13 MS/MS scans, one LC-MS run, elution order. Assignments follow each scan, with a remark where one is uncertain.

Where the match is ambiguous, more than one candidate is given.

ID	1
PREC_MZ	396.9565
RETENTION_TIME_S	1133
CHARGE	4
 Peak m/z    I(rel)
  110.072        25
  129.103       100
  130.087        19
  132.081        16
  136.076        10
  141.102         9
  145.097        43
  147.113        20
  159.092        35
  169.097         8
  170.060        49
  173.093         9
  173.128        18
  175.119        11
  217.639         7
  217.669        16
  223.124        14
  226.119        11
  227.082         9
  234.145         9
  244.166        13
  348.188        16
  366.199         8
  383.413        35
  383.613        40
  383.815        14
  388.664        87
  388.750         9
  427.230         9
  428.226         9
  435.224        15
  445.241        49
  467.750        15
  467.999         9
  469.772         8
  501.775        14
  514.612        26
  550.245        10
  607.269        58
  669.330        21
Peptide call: TANKTVN[+0.9840]SVSHPGSGK (0.40) / TAN[+0.9840]KTVNSVSHPGSGK (0.40) / TANKTVNSVSHPGSGK with an M+1 precursor (0.05) / anything else (0.15)
A deamidated peptide is hard to tell from a heavier isotope of the unmodified one.
Fragment ions under the best match: 147.113 = y1; 348.188 = y4; 445.241 = y5; 223.124 = y5(2+); 669.330 = y7; 173.093 = b2; 129.103 = y1-H2O; 130.087 = y1-NH3; 427.230 = y5-H2O; 145.097 = a2; 110.072 = Imm-H

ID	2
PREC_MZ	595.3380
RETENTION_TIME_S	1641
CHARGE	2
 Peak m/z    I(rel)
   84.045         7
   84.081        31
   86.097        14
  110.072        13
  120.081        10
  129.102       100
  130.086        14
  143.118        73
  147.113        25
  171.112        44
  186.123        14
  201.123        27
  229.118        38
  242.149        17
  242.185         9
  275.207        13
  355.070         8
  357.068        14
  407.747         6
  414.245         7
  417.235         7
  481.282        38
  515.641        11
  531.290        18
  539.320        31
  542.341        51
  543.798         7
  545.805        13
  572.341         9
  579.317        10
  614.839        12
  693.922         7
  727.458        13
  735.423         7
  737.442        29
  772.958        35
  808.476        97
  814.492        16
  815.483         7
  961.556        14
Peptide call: VEFSGKPAARK (0.99)
Fragment ions: 147.113 = y1; 542.341 = y5; 727.458 = y7; 814.492 = y8; 407.747 = y8(2+); 961.556 = y9; 481.282 = y9(2+); 545.805 = y10(2+); 229.118 = b2; 129.102 = y1-H2O; 130.086 = y1-NH3; 201.123 = a2; 84.045 = Imm-E-H2O; 84.081 = Imm-K-NH3; 120.081 = Imm-F

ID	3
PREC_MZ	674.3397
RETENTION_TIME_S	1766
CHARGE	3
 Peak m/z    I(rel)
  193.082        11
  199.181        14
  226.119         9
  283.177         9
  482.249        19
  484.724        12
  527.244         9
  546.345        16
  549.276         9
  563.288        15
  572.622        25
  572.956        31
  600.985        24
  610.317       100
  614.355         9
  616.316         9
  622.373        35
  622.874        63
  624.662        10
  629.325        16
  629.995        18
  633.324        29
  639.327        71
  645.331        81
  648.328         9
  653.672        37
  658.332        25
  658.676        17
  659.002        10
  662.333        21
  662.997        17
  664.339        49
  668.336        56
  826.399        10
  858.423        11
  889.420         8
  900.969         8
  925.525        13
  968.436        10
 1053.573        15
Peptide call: ILQRSQAQQPQKEAALSS + a calcium ion in place of two protons (+37.947 Da) (site open) (0.40) / anything else (0.60)
Fragment ions: 193.082 = y2; 968.436 = y9; 484.724 = y9(2+); 925.525 = b8; 1053.573 = b9; 858.423 = b15(2+); 889.420 = y16-NH3(2+); 199.181 = a2; 668.336 = precursor-H2O(3+)

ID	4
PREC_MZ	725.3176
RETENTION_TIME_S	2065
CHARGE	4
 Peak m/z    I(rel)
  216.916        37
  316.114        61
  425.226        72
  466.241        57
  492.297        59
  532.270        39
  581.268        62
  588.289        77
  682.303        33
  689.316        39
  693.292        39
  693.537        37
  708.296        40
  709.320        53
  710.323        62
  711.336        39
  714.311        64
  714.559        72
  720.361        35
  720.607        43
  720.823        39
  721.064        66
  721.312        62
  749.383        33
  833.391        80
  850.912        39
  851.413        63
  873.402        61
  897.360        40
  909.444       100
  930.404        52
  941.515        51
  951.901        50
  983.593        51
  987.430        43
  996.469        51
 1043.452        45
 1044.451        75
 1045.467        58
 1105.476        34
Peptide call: RGPNYTSGYGTNSELSNPSETESERK + a calcium ion in place of two protons (+37.947 Da) (site open) (0.40) / anything else (0.60)
Fragment ions: 749.383 = y6; 951.901 = y17(2+); 708.296 = y19(3+); 1105.476 = y20(2+); 425.226 = b4; 588.289 = b5; 833.391 = b8; 996.469 = b9; 1045.467 = y9-NH3; 720.823 = precursor-H2O(4+); 721.064 = precursor-NH3(4+); 721.312 = precursor-NH3(4+)+i

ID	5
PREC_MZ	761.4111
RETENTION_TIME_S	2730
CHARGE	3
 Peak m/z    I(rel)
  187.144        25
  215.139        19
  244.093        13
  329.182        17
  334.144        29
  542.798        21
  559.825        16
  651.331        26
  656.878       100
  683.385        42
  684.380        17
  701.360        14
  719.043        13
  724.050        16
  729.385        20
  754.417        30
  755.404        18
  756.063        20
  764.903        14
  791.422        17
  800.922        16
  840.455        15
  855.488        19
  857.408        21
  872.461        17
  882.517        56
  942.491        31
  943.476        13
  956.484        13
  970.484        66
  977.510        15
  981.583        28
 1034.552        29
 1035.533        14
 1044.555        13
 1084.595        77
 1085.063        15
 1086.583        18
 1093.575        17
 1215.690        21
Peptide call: PPSGTVSSSGIPPHVKAPVSQPR (0.90)
Fragment ions: 683.385 = y6; 754.417 = y7; 882.517 = y8; 981.583 = y9; 559.825 = y10(2+); 1215.690 = y11; 656.878 = y12(2+); 1044.555 = y21(2+); 857.408 = b10; 970.484 = b11; 651.331 = b14(2+); 764.903 = b16(2+); 1084.595 = y22-NH3(2+); 791.422 = b17-H2O(2+); 840.455 = b18-NH3(2+); 942.491 = a11; 755.404 = precursor-H2O(3+)

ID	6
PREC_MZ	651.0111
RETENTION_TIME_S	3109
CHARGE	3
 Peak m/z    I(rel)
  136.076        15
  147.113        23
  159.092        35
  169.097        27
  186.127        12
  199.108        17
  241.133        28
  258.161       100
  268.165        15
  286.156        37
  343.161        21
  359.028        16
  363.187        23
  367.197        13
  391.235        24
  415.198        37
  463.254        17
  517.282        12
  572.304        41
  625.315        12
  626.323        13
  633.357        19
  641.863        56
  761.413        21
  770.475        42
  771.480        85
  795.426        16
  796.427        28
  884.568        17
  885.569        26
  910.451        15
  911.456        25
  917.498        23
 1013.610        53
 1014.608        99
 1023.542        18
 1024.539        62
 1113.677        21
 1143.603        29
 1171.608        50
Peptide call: SSPAVPAPTPEGVQAVNTTK (0.90)
Fragment ions: 147.113 = y1; 463.254 = y4; 633.357 = y6; 761.413 = y7; 917.498 = y9; 1143.603 = y11; 572.304 = y11(2+); 343.161 = b4; 796.427 = y16-NH3(2+)

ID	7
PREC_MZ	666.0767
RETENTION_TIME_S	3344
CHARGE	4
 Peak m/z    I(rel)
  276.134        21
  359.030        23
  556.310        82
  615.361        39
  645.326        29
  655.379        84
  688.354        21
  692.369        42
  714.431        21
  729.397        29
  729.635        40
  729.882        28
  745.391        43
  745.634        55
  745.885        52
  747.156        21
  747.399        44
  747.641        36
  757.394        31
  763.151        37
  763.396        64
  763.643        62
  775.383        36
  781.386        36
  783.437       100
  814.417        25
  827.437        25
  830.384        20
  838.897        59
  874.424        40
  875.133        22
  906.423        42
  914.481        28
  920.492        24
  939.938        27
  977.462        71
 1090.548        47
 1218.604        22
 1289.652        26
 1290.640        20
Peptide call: KENALVQMADGSQAQLAMSHLN[-17.0265]GHK (0.70) / anything else (0.30)
Fragment ions: 688.354 = y6; 775.383 = y7; 906.423 = y8; 977.462 = y9; 1090.548 = y10; 1218.604 = y11; 1289.652 = y12; 645.326 = y12(2+); 781.386 = y15(2+); 838.897 = y16(2+); 874.424 = y17(2+); 939.938 = y18(2+); 556.310 = b5; 655.379 = b6; 783.437 = b7; 914.481 = b8; 830.384 = y16-NH3(2+)

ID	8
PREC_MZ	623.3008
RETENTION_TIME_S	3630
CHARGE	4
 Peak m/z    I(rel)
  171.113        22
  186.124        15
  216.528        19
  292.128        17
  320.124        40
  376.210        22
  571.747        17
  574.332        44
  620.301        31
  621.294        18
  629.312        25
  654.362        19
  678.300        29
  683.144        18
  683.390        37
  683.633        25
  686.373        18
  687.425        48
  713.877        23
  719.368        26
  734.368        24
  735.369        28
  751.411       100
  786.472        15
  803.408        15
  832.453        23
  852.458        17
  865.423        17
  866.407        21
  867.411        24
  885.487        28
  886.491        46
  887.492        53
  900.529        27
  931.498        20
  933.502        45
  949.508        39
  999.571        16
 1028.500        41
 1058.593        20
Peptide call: KGS[+79.9663]KVGDFGDAVNWPTPGEIAHK (0.80) / anything else (0.20)
Fragment ions: 654.362 = y6; 751.411 = y7; 376.210 = y7(2+); 852.458 = y8; 949.508 = y9; 186.124 = b2; 571.747 = b11(2+); 678.300 = b13(2+); 931.498 = y9-H2O; 629.312 = b13-H3PO4(2+); 320.124 = int GDF

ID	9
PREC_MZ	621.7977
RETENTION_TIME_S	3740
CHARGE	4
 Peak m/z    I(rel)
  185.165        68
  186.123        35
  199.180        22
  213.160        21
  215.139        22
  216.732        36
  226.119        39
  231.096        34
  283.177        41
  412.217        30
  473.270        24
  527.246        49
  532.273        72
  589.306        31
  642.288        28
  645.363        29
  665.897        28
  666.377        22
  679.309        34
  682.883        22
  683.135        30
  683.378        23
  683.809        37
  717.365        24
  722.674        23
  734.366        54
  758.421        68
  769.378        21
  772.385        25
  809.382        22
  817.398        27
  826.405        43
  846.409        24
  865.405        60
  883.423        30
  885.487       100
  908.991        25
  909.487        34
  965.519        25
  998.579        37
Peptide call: NGFIQSLKDDPSQSANVLGEAQK with a calcium ion in place of two protons (+37.947 Da) (unlocalised) (0.40) / anything else (0.60)
Fragment ions: 532.273 = y5; 645.363 = y6; 722.674 = y20(3+)

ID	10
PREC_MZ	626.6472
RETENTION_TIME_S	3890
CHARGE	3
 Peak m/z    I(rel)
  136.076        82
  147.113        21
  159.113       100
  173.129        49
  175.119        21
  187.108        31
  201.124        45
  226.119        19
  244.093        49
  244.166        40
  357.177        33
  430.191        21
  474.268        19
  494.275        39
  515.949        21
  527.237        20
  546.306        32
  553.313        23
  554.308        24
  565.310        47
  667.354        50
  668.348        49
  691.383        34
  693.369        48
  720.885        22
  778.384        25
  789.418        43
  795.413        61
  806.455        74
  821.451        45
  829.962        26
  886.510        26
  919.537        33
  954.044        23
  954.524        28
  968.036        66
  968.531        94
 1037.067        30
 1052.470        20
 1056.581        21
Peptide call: SVNEILGLAESS[+79.9663]PKEPK (0.40) / SVNEILGLAES[+79.9663]SPKEPK (0.20) / anything else (0.40)
Localization is not certain.
Fragment ions under the best match: 147.113 = y1; 244.166 = y2; 1052.470 = y9; 187.108 = b2; 430.191 = b4; 159.113 = a2

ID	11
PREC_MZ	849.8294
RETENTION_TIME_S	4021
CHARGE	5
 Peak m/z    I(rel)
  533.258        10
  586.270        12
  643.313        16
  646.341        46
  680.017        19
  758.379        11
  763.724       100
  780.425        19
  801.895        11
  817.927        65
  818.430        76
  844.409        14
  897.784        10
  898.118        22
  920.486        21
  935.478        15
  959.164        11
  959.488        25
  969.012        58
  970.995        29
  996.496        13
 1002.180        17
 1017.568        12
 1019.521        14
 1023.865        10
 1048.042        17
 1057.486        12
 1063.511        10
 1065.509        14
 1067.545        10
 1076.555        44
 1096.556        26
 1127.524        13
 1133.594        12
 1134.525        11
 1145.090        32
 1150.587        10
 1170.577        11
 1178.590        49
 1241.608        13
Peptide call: VEEEVINDQALQALSDSLGTRQPDPPSHVSQAEQVKEAK with an M+2 precursor (0.60) / anything else (0.40)
Fragment ions: 817.927 = y15(2+); 1145.090 = y21(2+); 763.724 = y21(3+); 897.784 = y25(3+); 935.478 = y26(3+); 959.164 = y27(3+); 586.270 = b5; 1127.524 = b10; 818.430 = y15(2+)+i; 898.118 = y25(3+)+i

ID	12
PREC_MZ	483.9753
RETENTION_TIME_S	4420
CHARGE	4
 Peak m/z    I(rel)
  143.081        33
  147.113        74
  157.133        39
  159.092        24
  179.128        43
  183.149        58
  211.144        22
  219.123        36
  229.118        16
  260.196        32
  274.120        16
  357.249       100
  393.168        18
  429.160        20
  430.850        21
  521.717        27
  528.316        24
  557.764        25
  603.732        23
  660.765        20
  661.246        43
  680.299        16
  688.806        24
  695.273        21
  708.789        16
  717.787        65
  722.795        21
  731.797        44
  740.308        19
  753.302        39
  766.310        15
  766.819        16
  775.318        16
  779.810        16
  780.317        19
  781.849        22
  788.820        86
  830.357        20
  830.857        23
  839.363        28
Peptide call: AAIDWFDGKEFSGNPIK with a calcium ion in place of two protons (+37.947 Da); the site is not settled (0.90)
Fragment ions: 147.113 = y1; 260.196 = y2; 357.249 = y3; 179.128 = y3(2+); 528.316 = y5; 688.806 = y12(2+); 781.849 = y13(2+); 839.363 = y14(2+); 143.081 = b2; 521.717 = b9(2+); 731.797 = b13(2+); 788.820 = b14(2+); 680.299 = y12-NH3(2+); 830.357 = y14-H2O(2+); 830.857 = y14-NH3(2+); 722.795 = b13-H2O(2+); 779.810 = b14-H2O(2+); 183.149 = int PI-CO; 211.144 = int PI; 229.118 = int ID; 159.092 = Imm-W; 780.317 = b14-H2O(2+)+i

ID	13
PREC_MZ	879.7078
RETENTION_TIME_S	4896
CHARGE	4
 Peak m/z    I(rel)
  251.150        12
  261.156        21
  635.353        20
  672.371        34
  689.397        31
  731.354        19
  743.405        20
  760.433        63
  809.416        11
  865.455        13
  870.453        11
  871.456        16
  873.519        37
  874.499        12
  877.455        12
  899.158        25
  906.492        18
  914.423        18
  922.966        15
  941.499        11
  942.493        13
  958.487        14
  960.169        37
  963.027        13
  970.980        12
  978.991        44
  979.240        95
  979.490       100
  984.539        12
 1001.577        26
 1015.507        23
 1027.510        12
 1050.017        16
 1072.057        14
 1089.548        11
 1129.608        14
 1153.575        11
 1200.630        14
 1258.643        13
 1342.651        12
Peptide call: LLKDGGSNQRVFDWIDANLNEQQIASNTLVR with an M+1 precursor (0.90)
Fragment ions: 689.397 = y6; 760.433 = y7; 873.519 = y8; 1001.577 = y9; 743.405 = y13(2+); 865.455 = b15(2+); 922.966 = b16(2+); 958.487 = b17(2+); 1015.507 = b18(2+); 1072.057 = b19(2+); 672.371 = y6-NH3; 984.539 = y9-NH3; 941.499 = y17-NH3(2+)

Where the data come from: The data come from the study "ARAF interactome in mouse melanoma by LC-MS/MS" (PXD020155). The sample was sourced from Mus musculus. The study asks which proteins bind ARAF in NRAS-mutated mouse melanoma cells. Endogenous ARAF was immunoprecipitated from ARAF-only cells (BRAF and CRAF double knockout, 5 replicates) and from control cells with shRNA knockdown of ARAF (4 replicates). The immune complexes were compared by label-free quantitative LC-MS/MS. Conditions of this sample: strain: NRAS-mutated mouse melanoma cells; material: cultured melanoma cells; medium: HAM F-12 with 10% fetal bovine serum; extract: anti-ARAF immunoprecipitation, on-bead tryptic digest. The proteins underwent trypsin digestion. Instrument: Q Exactive HF-X; fragmentation: HCD.